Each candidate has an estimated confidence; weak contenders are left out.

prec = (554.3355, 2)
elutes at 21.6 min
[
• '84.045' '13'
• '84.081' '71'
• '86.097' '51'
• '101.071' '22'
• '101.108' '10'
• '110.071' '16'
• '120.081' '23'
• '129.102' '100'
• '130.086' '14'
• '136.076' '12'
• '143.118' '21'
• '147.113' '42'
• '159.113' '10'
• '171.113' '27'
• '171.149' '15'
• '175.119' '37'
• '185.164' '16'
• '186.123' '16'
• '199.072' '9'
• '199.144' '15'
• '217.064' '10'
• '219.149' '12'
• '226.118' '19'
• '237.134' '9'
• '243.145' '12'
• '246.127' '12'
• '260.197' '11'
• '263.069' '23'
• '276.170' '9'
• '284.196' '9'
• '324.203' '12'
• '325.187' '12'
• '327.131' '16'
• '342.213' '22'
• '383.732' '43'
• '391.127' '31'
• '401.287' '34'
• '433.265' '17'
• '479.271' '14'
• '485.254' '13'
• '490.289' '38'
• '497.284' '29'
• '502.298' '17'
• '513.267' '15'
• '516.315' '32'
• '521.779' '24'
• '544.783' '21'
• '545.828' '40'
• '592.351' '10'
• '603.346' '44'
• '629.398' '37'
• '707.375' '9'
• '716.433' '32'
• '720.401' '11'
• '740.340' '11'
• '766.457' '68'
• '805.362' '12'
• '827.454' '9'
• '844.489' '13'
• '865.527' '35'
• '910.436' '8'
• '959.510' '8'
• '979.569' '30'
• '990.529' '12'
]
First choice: KNVHIDLLR, very high
Error: +0.4 ppm
Explained intensity: 47%
Backbone bonds with an ion: 7 of 8
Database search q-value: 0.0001
Protein's organism: Psylliodes chrysocephalus
Measured neutral mass: 1106.656 Da
Stretches of unproven order: none
Fragment assignments: imm K-NH3 = 84.081 | imm L/I = 86.097 | a_1 = 101.108 | imm H = 110.071 | y_1 = 175.119 | b_2-NH3 = 226.118 | int(VH) = 237.134 | b_2 = 243.145 | b_3-H2O = 324.203 | b_3-NH3 = 325.187 | b_3 = 342.213 | y_6²⁺ = 383.732 | y_3 = 401.287 | y_7²⁺ = 433.265 | b_4 = 479.271 | y_8²⁺ = 490.289 | y_4 = 516.315 | p-NH3²⁺ = 545.828 | b_5 = 592.351 | y_5 = 629.398 | b_6 = 707.375 | y_6 = 766.457 | y_7 = 865.527 | y_8 = 979.569
Probably co-isolated: M[+15.9949]DQLTNQLK, charge 2, m/z 553.78; its peaks: y_1 = 147.113 | y_2 = 260.197 | b_2 = 263.069 | b_3 = 391.127 | y_4 = 502.298 | y_5 = 603.346 | y_6 = 716.433 | y_7 = 844.489 | y_8 = 959.510

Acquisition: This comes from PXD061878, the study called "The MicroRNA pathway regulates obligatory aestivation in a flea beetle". Derived from Psylliodes chrysocephalus. Sample conditions: material: whole body, adult females (pool of 4). The digesting enzyme was trypsin. Instrument: Q Exactive, HCD.